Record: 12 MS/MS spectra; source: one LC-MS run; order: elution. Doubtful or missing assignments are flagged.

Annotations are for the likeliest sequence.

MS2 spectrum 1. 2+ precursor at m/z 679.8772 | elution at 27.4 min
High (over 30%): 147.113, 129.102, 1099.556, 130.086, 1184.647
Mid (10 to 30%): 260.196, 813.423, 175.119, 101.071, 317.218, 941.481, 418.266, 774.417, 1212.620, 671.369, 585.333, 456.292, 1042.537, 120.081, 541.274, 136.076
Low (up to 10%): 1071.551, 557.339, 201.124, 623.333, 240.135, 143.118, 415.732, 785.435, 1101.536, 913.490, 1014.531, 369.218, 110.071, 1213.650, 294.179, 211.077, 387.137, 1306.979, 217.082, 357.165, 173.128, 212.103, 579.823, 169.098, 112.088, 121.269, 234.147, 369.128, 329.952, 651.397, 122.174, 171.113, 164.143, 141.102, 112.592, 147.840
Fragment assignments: no ion series assigned
Peptide call: no peptide assigned

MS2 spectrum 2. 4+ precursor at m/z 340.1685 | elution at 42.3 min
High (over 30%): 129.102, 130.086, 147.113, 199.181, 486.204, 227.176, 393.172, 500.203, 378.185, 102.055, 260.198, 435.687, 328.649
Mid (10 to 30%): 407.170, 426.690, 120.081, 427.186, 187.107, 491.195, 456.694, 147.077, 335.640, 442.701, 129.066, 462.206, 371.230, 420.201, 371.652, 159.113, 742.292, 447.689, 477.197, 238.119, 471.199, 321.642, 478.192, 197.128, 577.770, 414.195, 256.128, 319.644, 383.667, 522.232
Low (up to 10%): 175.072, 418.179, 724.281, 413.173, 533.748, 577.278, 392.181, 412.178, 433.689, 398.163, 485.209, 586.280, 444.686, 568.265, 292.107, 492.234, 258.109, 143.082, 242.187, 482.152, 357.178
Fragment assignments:
- y1 +K, 147.113
- y2 +L, 260.198
- y7^2, 392.181
- y9^2 +LS, 492.234
- y11^2 +ST, 586.280
- b2 +VS, 187.107
- y1-H2O, 129.102
- y1-NH3, 130.086
- y2-H2O, 242.187
- y3-H2O, 371.230
- y7-NH3^2, 383.667
- y8-H2O^2, 426.690
- y8-NH3^2, 427.186
- y11-H2O^2, 577.278
- y11-NH3^2, 577.770
- b3-H2O, 256.128
- b4-H2O, 357.178
- a2, 159.113
- immonium E, 102.055
Peptide call: VSSTLSGLEGELK with a calcium ion in place of two protons (+37.947 Da); the site is not settled [uncertain]

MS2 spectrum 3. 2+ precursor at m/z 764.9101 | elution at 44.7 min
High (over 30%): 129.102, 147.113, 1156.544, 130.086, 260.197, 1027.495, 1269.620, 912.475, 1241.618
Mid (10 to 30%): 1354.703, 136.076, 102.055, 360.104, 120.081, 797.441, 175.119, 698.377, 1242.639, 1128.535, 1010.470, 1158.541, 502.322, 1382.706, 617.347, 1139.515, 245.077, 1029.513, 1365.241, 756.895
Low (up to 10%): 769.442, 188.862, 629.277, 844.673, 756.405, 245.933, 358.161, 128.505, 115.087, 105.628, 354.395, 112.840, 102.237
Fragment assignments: no ion series assigned
Peptide call: none found

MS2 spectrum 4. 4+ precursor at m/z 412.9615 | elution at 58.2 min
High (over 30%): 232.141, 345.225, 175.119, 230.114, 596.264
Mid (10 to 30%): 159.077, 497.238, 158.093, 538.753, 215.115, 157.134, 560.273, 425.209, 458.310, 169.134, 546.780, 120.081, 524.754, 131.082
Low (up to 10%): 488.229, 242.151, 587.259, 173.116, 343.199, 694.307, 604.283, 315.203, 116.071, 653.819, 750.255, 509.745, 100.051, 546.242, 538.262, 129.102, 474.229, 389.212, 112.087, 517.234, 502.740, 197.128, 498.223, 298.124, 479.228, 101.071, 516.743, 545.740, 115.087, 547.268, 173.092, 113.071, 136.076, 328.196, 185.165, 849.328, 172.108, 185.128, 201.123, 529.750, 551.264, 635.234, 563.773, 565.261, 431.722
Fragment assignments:
- y1 +R, 175.119
- y2 +G, 232.141
- y3 +L, 345.225
- y3^2, 173.116
- y4 +L, 458.310
- y11^2, 604.283
- y12^2 +V, 653.819
- b2 +TG, 159.077
- b3 +A, 230.114
- b4 +I, 343.199
- b7 +VD(ca)V, 694.307
- y1-NH3, 158.093
- y2-NH3, 215.115
- y3-NH3, 328.196
- a2, 131.082
- a4, 315.203
- internal AI-CO, 157.134
- internal VP-CO, 169.134
- internal AI, 185.128
- internal VP, 197.128
- internal GAI, 242.151
- internal PVGDE, 498.223
- immonium R-NH3, 112.087
Peptide call: TGAIVDVPVGDELLGR with a calcium ion in place of two protons (+37.947 Da); the site is not settled [probable]

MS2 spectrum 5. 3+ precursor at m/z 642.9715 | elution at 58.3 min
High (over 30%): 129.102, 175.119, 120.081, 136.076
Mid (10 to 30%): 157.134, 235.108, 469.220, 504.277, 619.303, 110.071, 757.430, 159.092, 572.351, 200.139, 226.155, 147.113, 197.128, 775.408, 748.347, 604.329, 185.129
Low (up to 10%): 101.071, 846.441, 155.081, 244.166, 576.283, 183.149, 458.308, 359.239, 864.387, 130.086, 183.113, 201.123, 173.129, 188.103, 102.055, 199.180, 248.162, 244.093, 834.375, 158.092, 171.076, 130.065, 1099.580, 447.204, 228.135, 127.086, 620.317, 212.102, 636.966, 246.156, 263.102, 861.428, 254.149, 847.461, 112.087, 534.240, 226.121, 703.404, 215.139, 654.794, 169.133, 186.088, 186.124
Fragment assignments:
- y1 +R, 175.119
- y4 +SLE, 504.277
- y5 +D, 619.303
- y6 +E, 748.347
- y7 +L, 861.428
- y14^2, 864.387
- b2 +AK, 200.139
- b8^2, 469.220
- y1-NH3, 158.092
- b2-NH3, 183.113
- precursor-H2O^3, 636.966
- immonium Q, 101.071
- immonium E, 102.055
- immonium R-NH3, 112.087
Peptide call: AKLEQTLDELEDSLER with a calcium ion in place of two protons (+37.947 Da); the site is not settled [uncertain]

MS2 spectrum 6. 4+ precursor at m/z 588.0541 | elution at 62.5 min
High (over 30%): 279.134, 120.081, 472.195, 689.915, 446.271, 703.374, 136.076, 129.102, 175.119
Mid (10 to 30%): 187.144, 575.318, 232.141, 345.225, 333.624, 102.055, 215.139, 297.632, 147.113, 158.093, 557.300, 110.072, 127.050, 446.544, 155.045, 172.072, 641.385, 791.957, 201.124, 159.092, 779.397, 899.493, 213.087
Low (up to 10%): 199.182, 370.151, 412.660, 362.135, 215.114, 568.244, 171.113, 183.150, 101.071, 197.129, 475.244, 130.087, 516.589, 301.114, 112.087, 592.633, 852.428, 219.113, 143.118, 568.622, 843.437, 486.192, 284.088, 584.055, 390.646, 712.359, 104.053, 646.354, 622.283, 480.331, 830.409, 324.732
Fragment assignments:
- y1 +R, 175.119
- y2 +G, 232.141
- y3 +L, 345.225
- y4 +T, 446.271
- y5 +E, 575.318
- y6 +A, 646.354
- y7 +G, 703.374
- y9 +PV, 899.493
- y12^2 +IRI, 641.385
- y13^2 +P, 689.915
- y15^2 +GF, 791.957
- b2 +GN, 172.072
- b3 +E, 301.114
- b16^2, 852.428
- y1-NH3, 158.093
- y2-NH3, 215.114
- y5-H2O, 557.300
- b2-NH3, 155.045
- b3-NH3, 284.088
- internal LG-CO, 143.118
- internal LG, 171.113
- internal TL-CO, 187.144
- internal PV, 197.129
- internal TL, 215.139
- internal PIRI, 480.331
- immonium E, 102.055
- immonium R-NH3, 112.087
- immonium F, 120.081
Peptide call: GNEVLDTGFPIRIPVGAETLGR, carrying a calcium ion in place of two protons (+37.947 Da) at an undetermined site [probable]

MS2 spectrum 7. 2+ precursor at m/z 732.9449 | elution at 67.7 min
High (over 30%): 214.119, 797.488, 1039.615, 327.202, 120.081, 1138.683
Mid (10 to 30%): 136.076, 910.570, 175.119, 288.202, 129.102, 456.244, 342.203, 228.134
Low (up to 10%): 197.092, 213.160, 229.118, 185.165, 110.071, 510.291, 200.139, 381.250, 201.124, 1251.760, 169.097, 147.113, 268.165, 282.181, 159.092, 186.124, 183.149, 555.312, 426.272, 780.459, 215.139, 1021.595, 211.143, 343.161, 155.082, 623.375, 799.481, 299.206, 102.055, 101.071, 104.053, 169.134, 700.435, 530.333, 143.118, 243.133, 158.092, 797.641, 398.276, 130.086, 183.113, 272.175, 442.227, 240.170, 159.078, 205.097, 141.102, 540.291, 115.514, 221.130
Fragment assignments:
- y1 +R, 175.119
- y4 +LE(me)V, 530.333
- y6 +GI, 700.435
- y7 +P, 797.488
- y8 +I, 910.570
- y9 +E, 1039.615
- y10 +V, 1138.683
- y11 +I, 1251.760
- b2 +VN, 214.119
- b3 +I, 327.202
- b4 +V, 426.272
- b5 +E, 555.312
- y1-NH3, 158.092
- y7-NH3, 780.459
- y9-H2O, 1021.595
- b2-NH3, 197.092
- a2, 186.124
- a3, 299.206
- a4, 398.276
- internal PG, 155.082
- internal IP-CO, 183.149
- internal IV-CO, 185.165
- internal NI-CO, 200.139
- internal VE-CO, 201.124
- internal IP, 211.143
- internal IV, 213.160
- internal EI-CO, 215.139
- internal NI, 228.134
- internal VE, 229.118
- internal EI, 243.133
- internal IPG, 268.165
- internal IVE, 342.203
- internal IPGI, 381.250
- internal NIVE, 456.244
- internal PGILE(me)V, 623.375
- immonium E, 102.055
Peptide call: VNIVEIPGILE(me)VR [uncertain]

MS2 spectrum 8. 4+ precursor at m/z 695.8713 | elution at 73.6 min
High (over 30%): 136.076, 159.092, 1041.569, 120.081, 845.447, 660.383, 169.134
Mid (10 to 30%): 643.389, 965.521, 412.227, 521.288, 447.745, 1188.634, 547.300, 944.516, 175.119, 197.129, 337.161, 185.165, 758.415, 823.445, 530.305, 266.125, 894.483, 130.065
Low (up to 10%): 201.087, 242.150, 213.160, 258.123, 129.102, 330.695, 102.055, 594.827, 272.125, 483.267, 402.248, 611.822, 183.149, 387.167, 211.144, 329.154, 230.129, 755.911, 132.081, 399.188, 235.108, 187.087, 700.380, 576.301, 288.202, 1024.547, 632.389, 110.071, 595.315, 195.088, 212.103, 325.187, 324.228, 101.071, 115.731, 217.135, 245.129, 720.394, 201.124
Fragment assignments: no ion series assigned
Peptide call: unidentified

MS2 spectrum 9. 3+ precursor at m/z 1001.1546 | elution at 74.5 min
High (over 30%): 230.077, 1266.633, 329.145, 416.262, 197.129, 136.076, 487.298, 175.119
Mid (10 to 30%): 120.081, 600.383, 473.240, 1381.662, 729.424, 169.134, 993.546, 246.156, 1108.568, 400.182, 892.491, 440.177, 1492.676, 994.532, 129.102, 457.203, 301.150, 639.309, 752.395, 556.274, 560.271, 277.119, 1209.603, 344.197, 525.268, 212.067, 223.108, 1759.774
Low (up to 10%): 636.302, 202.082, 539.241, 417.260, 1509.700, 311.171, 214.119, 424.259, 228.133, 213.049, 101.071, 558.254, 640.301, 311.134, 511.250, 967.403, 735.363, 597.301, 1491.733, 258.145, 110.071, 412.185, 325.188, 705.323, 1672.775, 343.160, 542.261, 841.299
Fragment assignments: no ion series assigned
Peptide call: none found

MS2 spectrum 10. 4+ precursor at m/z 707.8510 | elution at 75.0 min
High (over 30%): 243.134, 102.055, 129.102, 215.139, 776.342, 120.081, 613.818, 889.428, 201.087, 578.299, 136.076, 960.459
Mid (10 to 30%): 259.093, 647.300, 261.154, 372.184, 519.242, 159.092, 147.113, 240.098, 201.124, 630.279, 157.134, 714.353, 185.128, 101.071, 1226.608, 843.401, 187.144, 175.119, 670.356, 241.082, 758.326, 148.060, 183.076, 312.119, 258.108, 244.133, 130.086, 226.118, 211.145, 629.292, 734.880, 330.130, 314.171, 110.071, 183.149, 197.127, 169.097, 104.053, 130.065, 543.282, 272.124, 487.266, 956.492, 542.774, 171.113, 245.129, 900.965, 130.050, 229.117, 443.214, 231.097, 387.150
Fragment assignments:
- y1 +K, 147.113
- y2 +N, 261.154
- y4 +EE, 519.242
- y5 +Q, 647.300
- y6 +E, 776.342
- y7 +L, 889.428
- y8 +A, 960.459
- b2 +LE, 243.134
- b3 +A, 314.171
- b4 +E, 443.214
- b7 +KD(me)E(me), 843.401
- b8 +L, 956.492
- b9^2 +Q, 542.774
- b10^2 +A, 578.299
- b11^2 +A, 613.818
- b12^2 +L, 670.356
- b13^2 +E, 734.880
- y1-H2O, 129.102
- y1-NH3, 130.086
- y3-H2O, 372.184
- y5-H2O, 629.292
- y5-NH3, 630.279
- y6-H2O, 758.326
- a2, 215.139
- internal AL-CO, 157.134
- internal EA-H2O, 183.076
- internal AL, 185.128
- internal EA, 201.087
- internal EE-CO, 231.097
- internal EQ-H2O, 240.098
- internal EE-H2O, 241.082
- internal EQ, 258.108
- internal EE, 259.093
- internal AEA, 272.124
- internal EAE-H2O, 312.119
- internal EAE, 330.130
- internal EQE, 387.150
- immonium Q, 101.071
- immonium E, 102.055
Peptide call: LEAEKD(me)E(me)LQAALEEAEAALEQEENK [uncertain] or LEAEK(me)D(me)ELQAALEEAEAALEQEENK [outside chance] or LEAEK(me)DE(me)LQAALEEAEAALEQEENK [outside chance] or LEAE(me)KD(me)ELQAALEEAEAALEQEENK [outside chance]

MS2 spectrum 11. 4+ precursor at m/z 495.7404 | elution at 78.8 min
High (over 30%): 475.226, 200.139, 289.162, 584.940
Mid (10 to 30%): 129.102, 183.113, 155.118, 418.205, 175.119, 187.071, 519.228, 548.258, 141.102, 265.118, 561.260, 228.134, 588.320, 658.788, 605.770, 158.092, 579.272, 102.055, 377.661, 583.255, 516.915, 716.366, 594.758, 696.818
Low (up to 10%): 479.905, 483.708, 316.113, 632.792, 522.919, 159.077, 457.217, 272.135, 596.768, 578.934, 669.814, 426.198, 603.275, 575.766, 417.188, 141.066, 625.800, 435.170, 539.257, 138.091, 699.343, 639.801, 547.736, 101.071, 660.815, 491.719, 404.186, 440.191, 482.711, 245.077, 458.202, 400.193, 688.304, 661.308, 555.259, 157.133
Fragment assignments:
- y1 +R, 175.119
- y3 +GG, 289.162
- y4 +E, 418.205
- y5 +G, 475.226
- y7 +QI, 716.366
- y8^2 +D(ca), 435.170
- y9^2 +L, 491.719
- y10^2 +L, 548.258
- y11^2 +D, 605.770
- y12^2 +K, 669.814
- y13^3 +V, 479.905
- y14^3 +E, 522.919
- y15^3 +D, 561.260
- y16^3 +A, 584.940
- b2 +NL, 228.134
- b11^2, 632.792
- b12^2 +Q, 696.818
- y1-NH3, 158.092
- y3-NH3, 272.135
- y4-H2O, 400.193
- y5-H2O, 457.217
- y5-NH3, 458.202
- y7-NH3, 699.343
- y9-H2O^2, 482.711
- y10-H2O^2, 539.257
- y11-H2O^2, 596.768
- y12-H2O^2, 660.815
- y12-NH3^2, 661.308
- b12-NH3^2, 688.304
- a2, 200.139
- internal AD-CO, 159.077
- internal AD, 187.071
- internal DE, 245.077
- internal ADE, 316.113
- immonium Q, 101.071
- immonium E, 102.055
Peptide call: NLADEVKDLLDQIGEGGR plus a calcium ion in place of two protons (+37.947 Da), site not determined [probable]

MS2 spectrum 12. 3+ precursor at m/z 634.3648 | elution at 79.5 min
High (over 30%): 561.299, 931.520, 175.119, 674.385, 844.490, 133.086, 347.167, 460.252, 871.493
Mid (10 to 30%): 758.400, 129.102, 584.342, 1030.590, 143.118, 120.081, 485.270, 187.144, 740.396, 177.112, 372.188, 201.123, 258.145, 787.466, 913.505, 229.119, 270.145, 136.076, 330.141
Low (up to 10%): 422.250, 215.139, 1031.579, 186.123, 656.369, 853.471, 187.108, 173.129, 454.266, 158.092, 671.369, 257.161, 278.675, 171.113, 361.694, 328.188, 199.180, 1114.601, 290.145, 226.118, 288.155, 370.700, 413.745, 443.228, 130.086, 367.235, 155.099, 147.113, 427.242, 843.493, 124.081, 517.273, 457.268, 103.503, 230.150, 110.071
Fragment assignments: no ion series assigned
Peptide call: none found

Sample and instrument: Protease for the digest: trypsin. Instrument: Q Exactive Plus (fragmentation by HCD).